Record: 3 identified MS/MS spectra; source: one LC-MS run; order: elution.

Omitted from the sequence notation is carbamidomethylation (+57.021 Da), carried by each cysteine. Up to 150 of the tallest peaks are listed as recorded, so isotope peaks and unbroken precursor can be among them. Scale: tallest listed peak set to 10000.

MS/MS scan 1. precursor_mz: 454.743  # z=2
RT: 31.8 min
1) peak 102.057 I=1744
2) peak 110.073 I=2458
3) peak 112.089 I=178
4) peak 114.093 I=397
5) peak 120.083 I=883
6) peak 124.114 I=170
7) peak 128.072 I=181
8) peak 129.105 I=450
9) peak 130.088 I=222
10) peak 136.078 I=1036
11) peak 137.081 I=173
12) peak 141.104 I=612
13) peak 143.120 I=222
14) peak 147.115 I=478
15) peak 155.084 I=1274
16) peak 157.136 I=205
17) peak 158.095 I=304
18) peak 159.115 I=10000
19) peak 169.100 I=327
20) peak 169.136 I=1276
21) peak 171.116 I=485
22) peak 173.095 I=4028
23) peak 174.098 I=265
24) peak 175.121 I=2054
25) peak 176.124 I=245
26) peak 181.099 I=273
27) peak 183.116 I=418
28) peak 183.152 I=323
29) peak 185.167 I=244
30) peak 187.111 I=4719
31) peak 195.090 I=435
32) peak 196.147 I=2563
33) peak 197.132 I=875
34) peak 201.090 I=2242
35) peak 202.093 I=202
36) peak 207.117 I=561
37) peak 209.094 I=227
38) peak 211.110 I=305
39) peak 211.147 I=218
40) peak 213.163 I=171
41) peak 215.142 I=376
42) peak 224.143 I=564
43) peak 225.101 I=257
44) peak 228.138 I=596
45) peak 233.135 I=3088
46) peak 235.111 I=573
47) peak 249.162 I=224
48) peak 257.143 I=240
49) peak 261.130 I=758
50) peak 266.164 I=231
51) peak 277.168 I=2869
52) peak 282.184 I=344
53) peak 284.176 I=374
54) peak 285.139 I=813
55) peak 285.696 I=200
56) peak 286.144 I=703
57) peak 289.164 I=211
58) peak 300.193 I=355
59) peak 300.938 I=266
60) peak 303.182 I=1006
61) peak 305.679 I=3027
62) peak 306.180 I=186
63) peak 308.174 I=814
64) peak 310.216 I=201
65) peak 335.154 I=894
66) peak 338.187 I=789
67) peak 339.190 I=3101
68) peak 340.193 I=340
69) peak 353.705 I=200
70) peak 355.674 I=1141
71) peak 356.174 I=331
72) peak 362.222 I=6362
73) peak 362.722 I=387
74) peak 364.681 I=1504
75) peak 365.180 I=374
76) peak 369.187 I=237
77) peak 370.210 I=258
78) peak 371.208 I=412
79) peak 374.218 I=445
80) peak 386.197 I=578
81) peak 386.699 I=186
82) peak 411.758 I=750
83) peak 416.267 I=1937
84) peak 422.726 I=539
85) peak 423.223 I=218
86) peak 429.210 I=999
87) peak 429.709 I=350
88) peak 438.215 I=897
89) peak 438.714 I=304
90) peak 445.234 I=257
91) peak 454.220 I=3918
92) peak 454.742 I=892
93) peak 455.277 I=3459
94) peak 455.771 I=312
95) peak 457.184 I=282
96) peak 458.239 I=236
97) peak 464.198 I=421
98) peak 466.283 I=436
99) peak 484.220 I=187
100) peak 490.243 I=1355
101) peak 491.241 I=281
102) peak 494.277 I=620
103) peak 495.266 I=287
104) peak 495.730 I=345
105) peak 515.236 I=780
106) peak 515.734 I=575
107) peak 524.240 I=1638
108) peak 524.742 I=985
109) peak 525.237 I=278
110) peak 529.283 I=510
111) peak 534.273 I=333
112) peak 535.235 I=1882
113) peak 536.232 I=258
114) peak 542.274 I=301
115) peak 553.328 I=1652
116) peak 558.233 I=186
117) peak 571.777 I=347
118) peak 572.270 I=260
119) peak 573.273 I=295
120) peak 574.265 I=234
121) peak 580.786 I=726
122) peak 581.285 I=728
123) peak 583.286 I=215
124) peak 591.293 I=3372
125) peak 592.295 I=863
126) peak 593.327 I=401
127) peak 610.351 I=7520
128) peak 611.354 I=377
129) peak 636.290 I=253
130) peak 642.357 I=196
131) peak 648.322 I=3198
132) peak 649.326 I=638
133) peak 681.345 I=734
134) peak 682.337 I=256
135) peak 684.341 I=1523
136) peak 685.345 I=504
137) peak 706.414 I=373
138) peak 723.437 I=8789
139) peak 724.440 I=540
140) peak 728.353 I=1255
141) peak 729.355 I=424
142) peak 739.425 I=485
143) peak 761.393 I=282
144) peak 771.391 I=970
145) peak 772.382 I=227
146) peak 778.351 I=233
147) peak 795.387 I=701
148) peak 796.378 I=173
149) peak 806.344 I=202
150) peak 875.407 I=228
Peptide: LNFYSHK
Match probability: 0.90
Calculated mass: 907.4552 Da; Explained intensity: 7%; Backbone bonds with an ion: 6 of 6; From protein: Esterase (CNY62_02910, A0A1D2LPE5); Neutral mass: 907.471 Da; Residues the ladder does not order: none
Ions assigned: 147.115 -> y1, 284.176 -> y2, 371.208 -> y3, 534.273 -> y4, 681.345 -> y5, 795.387 -> y6, 228.138 -> b2, 129.105 -> y1-H2O, 130.088 -> y1-NH3, 266.164 -> y2-H2O, 211.110 -> b2-NH3, 454.742 -> precursor^2, 110.073 -> imm H, 120.083 -> imm F, 136.078 -> imm Y, 137.081 -> imm Y isotope
Likely co-fragmented peptide: M[Oxidation]ILAECR [z=2] - 175.121 -> y1, 261.130 -> b2, 335.154 -> y2, 374.218 -> b3, 464.198 -> y3, 535.235 -> y4, 648.322 -> y5

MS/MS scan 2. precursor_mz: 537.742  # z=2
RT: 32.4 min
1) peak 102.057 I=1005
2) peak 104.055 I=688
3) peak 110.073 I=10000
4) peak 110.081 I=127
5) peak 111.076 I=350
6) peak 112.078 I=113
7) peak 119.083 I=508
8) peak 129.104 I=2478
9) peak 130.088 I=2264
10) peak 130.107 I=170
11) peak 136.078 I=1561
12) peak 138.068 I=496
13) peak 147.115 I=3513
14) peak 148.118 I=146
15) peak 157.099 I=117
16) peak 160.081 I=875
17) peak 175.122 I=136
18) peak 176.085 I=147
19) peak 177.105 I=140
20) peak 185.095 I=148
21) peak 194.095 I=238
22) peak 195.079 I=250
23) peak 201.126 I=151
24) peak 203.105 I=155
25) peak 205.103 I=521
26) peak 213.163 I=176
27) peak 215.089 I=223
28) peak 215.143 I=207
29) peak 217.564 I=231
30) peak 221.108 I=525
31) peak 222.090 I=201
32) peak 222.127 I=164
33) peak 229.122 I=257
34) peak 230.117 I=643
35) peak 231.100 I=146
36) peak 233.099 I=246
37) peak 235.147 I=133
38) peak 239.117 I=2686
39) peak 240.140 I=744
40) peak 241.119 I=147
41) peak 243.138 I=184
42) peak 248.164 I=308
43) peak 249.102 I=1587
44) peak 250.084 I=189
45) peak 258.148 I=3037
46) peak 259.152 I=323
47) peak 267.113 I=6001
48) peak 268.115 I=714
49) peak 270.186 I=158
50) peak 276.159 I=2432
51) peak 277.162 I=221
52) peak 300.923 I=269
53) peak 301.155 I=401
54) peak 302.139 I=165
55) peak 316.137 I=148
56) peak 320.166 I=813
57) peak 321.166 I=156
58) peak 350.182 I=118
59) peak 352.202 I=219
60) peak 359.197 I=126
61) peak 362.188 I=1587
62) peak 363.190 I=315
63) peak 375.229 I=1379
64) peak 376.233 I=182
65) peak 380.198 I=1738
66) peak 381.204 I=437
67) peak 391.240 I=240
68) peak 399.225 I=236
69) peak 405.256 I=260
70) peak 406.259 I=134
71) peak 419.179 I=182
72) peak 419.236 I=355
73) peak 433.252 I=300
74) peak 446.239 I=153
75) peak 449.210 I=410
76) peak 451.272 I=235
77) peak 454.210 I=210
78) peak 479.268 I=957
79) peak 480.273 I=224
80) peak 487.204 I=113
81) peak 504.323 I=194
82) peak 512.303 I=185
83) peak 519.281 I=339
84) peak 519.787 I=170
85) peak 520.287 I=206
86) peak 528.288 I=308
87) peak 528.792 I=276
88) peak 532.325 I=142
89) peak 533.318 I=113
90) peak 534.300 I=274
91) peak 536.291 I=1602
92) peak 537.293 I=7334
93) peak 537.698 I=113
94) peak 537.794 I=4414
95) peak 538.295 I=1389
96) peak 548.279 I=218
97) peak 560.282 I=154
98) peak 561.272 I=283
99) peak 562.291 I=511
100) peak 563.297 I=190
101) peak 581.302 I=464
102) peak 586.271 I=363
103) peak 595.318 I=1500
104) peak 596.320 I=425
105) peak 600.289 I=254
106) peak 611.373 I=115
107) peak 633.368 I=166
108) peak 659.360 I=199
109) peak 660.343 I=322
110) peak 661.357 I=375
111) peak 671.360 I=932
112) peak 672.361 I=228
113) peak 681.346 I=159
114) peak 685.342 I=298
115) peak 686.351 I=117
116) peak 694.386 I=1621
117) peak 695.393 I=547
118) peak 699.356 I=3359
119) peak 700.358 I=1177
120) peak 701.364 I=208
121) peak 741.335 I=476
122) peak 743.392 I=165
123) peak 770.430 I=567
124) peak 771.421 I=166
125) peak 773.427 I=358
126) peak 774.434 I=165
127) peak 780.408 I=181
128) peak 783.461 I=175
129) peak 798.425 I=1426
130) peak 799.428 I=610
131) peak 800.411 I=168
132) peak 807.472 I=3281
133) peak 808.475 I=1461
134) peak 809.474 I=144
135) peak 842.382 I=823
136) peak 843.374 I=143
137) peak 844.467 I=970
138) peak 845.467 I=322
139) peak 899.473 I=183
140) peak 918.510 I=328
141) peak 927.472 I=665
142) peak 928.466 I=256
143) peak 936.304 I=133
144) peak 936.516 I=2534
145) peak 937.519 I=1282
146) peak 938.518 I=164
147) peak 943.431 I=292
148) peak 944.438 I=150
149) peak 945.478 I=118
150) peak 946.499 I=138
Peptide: MTTCGFETK
Match probability: 0.90
Calculated mass: 1073.4522 Da; Explained intensity: 13%; Backbone bonds with an ion: 6 of 8; Neutral mass: 1073.469 Da; Residues the ladder does not order: G5-E7
Ions assigned: 147.115 -> y1, 248.164 -> y2, 581.302 -> y5, 741.335 -> y6, 842.382 -> y7, 943.431 -> y8, 233.099 -> b2, 129.104 -> y1-H2O, 130.088 -> y1-NH3, 359.197 -> y3-H2O, 215.089 -> b2-H2O, 316.137 -> b3-H2O, 205.103 -> a2, 102.057 -> imm E, 104.055 -> imm M, 130.107 -> y1-H2O isotope, 148.118 -> y1 isotope, 944.438 -> y8 isotope
Likely co-fragmented peptide: HEIVGYVEK [z=2] - 267.113 -> b2, 276.159 -> y2, 375.229 -> y3, 380.198 -> b3, 479.268 -> b4, 536.291 -> b5, 538.295 -> y4, 595.318 -> y5, 694.386 -> y6, 699.356 -> b6, 798.425 -> b7, 807.472 -> y7, 927.472 -> b8, 936.516 -> y8

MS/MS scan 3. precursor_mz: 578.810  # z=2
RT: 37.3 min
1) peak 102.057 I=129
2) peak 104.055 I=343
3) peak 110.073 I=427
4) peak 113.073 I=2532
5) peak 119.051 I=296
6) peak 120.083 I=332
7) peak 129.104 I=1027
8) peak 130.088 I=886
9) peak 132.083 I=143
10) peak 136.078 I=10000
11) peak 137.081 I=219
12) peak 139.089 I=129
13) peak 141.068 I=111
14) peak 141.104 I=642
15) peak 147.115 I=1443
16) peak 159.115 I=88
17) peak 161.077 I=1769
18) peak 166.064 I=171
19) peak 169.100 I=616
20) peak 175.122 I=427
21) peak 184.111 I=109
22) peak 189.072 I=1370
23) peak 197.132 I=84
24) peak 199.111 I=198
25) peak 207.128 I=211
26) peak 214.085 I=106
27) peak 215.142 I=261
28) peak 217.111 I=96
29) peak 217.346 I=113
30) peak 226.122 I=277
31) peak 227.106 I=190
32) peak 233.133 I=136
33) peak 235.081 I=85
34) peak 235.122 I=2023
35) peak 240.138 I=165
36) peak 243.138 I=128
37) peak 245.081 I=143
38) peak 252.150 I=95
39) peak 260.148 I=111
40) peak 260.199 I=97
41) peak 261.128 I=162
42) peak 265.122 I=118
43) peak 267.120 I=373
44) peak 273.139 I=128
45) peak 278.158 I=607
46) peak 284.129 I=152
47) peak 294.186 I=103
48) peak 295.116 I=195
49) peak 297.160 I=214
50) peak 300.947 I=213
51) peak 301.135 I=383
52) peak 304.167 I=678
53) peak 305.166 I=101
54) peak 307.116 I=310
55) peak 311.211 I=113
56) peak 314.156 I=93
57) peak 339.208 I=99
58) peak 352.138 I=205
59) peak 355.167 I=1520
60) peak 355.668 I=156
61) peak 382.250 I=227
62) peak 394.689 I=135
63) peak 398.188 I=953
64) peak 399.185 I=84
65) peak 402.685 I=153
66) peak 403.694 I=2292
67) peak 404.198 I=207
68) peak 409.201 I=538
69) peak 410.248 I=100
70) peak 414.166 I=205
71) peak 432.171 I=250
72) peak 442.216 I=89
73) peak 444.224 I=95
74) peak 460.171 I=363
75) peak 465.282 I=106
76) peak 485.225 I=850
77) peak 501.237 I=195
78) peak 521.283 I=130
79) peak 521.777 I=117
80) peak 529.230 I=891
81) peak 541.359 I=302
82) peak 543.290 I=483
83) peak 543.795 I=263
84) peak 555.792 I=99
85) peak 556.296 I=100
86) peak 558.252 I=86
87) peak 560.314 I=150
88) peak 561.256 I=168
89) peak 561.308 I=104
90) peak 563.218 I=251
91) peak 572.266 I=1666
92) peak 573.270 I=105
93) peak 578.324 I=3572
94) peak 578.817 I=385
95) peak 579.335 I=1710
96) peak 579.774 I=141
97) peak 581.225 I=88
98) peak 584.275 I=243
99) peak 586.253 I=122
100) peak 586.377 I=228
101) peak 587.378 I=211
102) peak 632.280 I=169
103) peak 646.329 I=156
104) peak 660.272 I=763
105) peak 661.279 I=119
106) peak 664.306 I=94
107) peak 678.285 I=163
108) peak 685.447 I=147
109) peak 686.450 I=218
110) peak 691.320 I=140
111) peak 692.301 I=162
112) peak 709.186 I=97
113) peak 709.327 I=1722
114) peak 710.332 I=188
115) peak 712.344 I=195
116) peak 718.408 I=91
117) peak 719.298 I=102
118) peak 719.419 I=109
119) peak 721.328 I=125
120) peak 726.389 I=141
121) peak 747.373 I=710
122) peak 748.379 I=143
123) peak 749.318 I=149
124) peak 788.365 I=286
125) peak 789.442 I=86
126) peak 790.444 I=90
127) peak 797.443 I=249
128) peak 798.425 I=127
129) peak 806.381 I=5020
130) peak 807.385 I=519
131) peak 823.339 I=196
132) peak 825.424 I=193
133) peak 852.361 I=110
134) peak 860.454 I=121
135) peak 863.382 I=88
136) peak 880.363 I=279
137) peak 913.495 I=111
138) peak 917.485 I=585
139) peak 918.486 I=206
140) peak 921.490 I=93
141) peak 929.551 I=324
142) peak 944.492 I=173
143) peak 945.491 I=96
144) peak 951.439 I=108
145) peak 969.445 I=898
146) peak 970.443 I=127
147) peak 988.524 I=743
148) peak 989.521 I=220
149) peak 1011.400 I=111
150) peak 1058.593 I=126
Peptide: APAGITNLDER
Match probability: 0.90
Calculated mass: 1155.5884 Da; Explained intensity: 10%; Backbone bonds with an ion: 8 of 10; From protein: tRNA(Met) cytidine acetate ligase (tmcAL, A0A2X0QKS4); Neutral mass: 1155.605 Da; Residues the ladder does not order: N7-D9
Ions assigned: 175.122 -> y1, 304.167 -> y2, 646.329 -> y5, 747.373 -> y6, 860.454 -> y7, 917.485 -> y8, 988.524 -> y9, 543.290 -> y10^2, 169.100 -> b2, 240.138 -> b3, 297.160 -> b4, 410.248 -> b5, 141.104 -> a2, 382.250 -> a5, 102.057 -> imm E, 543.795 -> y10^2 isotope, 748.379 -> y6 isotope, 918.486 -> y8 isotope, 989.521 -> y9 isotope
Likely co-fragmented peptide: GMYPHYMMK [z=2] - 147.115 -> y1, 189.072 -> b2, 278.158 -> y2, 352.138 -> b3, 409.201 -> y3, 572.266 -> y4, 586.253 -> b5, 709.327 -> y5, 749.318 -> b6, 806.381 -> y6, 880.363 -> b7, 969.445 -> y7, 1011.400 -> b8

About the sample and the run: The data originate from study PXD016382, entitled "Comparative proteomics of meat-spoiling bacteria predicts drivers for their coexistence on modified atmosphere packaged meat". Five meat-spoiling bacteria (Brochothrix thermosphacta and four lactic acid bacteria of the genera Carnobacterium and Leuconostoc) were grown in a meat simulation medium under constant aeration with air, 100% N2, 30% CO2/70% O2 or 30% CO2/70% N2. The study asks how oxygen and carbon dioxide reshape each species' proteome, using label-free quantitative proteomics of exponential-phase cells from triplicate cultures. The sample: material: bacterial cells; medium: meat simulation medium; time: exponential growth phase. Proteins were cut into peptides with trypsin. Data were collected with HCD fragmentation on Q Exactive HF-X.